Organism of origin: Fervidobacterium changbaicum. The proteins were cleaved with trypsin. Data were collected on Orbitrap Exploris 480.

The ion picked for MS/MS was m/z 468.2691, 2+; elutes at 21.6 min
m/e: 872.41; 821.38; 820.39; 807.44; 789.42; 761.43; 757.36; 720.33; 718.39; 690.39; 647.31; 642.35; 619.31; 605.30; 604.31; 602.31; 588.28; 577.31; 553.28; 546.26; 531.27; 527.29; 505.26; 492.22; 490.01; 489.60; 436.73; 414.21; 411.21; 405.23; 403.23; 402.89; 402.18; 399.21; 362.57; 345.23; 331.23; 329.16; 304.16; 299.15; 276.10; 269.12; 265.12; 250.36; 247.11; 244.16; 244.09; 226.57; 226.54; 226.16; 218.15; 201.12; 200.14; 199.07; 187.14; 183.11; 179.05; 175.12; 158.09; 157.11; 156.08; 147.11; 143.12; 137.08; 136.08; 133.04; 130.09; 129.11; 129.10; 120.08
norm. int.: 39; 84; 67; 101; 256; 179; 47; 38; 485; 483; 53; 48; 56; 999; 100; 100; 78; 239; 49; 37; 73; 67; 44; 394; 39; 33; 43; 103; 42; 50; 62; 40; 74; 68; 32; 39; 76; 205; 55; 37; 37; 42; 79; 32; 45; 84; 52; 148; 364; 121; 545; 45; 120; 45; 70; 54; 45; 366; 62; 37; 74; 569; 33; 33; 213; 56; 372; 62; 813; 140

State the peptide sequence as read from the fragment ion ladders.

Precursor record: m/z 468.2691 | charge 2+ | neutral mass 934.524 Da.

With water plus a proton (19.018) as the starting point, the y ladder from the C-terminus reads:
y1 147.11: +128.09 = K
y2 218.15: +71.04 = A
y3 331.23: +113.08 = L/I
Beyond the last y ion, up to the whole peptide (MH+): 604.30 = unidentified residues

Series: b; read from: N-terminus; start: a proton (1.007):
b 329.16: +328.15 = unidentified residues
b 492.22: +163.06 = Y
b 605.30: +113.08 = L/I
b 718.39: +113.09 = L/I
b 789.42: +71.03 = A
Between the last b ion and the whole peptide (MH+ - H2O): 128.10 = K

Reading, N- to C-terminus: [328.15 Da]YLLAK (unresolved stretches are given as masses). I and L are not distinguished.

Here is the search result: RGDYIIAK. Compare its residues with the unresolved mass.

328.15 = RGD (calculated 328.150)
Whole peptide: calculated 934.524 Da, measured 934.524.

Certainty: 0.98
Explained peaks: y1-H2O (129.10), a1 (129.11), y1-NH3 (130.09), imm(Y) (136.08), y1 (147.11), y2-H2O (200.14), y2-NH3 (201.12), y2 (218.15), b3 (329.16), y3 (331.23), b4 (492.22), a5 (577.31), b5-NH3 (588.28), b5 (605.30), a6 (690.39), b6 (718.39), a7 (761.43), b7 (789.42)